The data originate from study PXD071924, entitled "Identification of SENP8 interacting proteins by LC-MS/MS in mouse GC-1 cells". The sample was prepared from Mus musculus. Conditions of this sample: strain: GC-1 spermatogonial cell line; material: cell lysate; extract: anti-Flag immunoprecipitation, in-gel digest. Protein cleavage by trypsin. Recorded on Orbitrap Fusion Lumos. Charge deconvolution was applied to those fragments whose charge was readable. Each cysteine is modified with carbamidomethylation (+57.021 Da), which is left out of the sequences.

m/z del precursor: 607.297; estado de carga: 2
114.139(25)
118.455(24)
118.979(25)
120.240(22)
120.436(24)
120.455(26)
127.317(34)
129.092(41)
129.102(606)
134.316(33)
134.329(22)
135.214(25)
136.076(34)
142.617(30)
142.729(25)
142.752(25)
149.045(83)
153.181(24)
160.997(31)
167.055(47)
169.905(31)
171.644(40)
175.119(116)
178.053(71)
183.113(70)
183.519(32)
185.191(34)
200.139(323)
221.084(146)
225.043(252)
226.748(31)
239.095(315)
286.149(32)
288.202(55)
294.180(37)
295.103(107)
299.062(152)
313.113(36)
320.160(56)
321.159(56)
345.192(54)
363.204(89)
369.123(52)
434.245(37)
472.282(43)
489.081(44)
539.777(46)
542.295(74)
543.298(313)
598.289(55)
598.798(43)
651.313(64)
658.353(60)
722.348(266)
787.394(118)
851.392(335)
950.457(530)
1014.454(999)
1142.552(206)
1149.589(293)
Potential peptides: {"AKYEAELAM[+31.9898]R": 0.90}
Modifications: dioxidation on M9; Share of listed intensity explained: 39%; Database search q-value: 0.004; Precursor neutral mass: 1212.579 Da; Stretches of unproven order: E6-M9
Fragment matches:
immonium Y: 136.076
y1: 175.119
b2-NH3: 183.113
b2: 200.139
b3-H2O: 345.192
b3: 363.204
precursor-H2O^2: 598.289
y5: 651.313
y6: 722.348
b7-H2O: 787.394
y7: 851.392
y8: 1014.454
y9: 1142.552